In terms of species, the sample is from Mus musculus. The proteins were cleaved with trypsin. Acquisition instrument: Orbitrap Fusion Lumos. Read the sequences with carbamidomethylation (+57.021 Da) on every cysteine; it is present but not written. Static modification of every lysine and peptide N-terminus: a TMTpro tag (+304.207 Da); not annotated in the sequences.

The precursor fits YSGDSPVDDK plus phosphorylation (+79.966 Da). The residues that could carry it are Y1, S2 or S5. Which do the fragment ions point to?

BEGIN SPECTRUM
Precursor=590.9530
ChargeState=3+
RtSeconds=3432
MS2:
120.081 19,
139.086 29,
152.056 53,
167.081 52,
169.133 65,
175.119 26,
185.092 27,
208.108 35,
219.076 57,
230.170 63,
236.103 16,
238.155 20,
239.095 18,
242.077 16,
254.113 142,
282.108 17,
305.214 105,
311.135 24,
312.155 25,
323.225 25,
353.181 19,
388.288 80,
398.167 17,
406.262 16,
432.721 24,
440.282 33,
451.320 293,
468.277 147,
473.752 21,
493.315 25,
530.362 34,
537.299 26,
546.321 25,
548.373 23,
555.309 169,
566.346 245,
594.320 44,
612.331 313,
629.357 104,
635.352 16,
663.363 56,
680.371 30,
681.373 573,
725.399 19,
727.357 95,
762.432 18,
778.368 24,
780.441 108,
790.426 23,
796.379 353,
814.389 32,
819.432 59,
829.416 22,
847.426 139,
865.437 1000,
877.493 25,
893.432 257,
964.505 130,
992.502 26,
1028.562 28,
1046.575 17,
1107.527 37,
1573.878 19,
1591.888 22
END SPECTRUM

The modification resides on S5; written in full, YSGDS(+79.97)PVDDK. Localization to S5 is in line with b2 at 555.309, b3 at 612.331 and b4 at 727.357; localization to S2 is not. S5, not Y1, is consistent with b1 at 468.277, b2 at 555.309 and b3 at 612.331.

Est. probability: 0.99
Peak identities: 451.32 y1; 566.35 y2; 681.37 y3; 780.44 y4; 877.49 y5; 468.28 b1; 555.31 b2; 612.33 b3; 727.36 b4; 663.36 y3-H2O; 762.43 y4-H2O; 537.30 b2-H2O; 594.32 b3-H2O; 796.38 b5-H3PO4; 893.43 b6-H3PO4; 992.50 b7-H3PO4; 1107.53 b8-H3PO4; 440.28 a1; 312.16 int(PVD); 305.21 whole tag